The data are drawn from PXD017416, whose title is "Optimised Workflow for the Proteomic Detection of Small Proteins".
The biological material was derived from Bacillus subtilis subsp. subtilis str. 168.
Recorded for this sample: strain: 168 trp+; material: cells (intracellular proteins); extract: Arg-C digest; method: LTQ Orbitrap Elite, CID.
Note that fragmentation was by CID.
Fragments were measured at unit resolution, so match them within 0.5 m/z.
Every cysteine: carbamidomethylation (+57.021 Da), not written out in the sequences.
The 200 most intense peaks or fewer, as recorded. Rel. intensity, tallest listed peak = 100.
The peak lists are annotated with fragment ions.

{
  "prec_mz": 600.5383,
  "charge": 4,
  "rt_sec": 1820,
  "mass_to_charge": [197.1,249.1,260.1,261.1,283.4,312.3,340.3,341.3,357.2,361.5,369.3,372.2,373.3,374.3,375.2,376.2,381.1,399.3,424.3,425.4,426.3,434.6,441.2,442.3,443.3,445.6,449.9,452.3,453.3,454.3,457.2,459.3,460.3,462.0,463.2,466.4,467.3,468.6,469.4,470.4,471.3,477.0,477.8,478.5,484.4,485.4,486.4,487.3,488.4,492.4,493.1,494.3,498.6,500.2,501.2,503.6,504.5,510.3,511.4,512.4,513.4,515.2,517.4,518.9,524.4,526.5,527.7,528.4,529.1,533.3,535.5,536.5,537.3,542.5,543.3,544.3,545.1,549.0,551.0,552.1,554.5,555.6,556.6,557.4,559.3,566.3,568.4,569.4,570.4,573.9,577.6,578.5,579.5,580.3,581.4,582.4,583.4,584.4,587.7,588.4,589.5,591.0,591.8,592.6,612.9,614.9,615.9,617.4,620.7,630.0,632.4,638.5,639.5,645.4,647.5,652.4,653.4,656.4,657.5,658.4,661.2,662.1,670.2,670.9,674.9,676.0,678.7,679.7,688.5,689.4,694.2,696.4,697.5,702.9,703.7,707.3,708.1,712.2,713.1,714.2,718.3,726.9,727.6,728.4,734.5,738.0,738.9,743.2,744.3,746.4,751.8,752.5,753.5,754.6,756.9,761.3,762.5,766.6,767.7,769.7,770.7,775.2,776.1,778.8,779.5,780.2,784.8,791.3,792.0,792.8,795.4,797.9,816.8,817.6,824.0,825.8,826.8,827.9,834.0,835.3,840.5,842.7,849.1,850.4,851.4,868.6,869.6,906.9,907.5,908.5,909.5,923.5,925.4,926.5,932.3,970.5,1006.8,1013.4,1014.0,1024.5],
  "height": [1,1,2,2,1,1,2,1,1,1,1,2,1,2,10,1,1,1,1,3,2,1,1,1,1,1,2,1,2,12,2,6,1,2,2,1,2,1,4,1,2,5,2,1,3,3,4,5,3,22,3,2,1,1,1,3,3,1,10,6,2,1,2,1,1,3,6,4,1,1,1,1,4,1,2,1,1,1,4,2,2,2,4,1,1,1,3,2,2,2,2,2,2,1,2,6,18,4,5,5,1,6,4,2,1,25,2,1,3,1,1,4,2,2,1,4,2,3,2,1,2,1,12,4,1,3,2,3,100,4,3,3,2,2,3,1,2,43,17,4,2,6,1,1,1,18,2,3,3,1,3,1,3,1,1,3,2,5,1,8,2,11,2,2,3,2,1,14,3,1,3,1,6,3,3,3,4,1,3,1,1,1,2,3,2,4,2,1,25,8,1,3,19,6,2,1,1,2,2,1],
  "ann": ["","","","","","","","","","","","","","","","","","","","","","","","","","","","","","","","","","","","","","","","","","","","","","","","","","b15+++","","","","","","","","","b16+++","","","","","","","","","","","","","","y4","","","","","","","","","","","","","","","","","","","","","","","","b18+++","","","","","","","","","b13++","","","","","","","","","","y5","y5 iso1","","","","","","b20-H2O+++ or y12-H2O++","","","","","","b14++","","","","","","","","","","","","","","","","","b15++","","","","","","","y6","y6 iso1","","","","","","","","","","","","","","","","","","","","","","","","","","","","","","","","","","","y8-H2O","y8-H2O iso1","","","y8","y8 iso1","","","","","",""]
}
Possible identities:
1) GEKAKEAEAAGADFVGDTDYINK | 99%
Molecular formula: C103H159N27O39; Monoisotopic mass: 2398.1288 Da; Precursor error: -2.0 ppm; Explained intensity: 36%; Bonds covered: 7 of 22; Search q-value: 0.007; From protein: Large ribosomal subunit protein uL1 (rplA, Q06797); Position in protein: 81-103; Order taken from the database: G1-D13, Y20-K23